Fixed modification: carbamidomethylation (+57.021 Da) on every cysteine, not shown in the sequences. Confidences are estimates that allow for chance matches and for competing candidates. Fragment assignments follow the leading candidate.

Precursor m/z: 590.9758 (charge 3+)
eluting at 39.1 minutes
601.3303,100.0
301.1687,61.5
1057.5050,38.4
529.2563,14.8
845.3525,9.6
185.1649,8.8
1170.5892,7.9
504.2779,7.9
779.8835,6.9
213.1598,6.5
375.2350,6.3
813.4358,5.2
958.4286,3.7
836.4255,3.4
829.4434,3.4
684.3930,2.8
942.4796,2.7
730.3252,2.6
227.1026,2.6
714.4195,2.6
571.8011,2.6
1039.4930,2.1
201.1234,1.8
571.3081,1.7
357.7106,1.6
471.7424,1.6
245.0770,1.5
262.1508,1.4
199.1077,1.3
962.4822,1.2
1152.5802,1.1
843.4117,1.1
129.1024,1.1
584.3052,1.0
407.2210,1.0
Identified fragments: 262.1508 y2 +SR, 375.2350 y3 +I, 504.2779 y4 +E, 601.3303 y5 +P, 301.1687 y5^2, 714.4195 y6 +I, 357.7106 y6^2, 829.4434 y7 +D, 779.8835 y13^2, 836.4255 y14^2 +L, 213.1598 b2 +VL, 571.3081 b5 +DKD, 684.3930 b6 +L, 813.4358 b7 +E, 407.2210 b7^2, 942.4796 b8 +E, 471.7424 b8^2, 1057.5050 b9 +D, 529.2563 b9^2, 1170.5892 b10 +I, 584.3052 y5-17, 1039.4930 b9-18, 1152.5802 b10-18, 185.1649 a2, 199.1077 int PE-28, 201.1234 int IS, 227.1026 int PE, 245.0770 int ED
Shortlist:
  VLDKDLEEDIPEISR | 99%
Calculated mass: 1769.9047 Da; Error: +0.5 ppm

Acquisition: Recorded for this sample: run type: standard. Frag. method: HCD. No biological sample was used; the peptides were synthesised.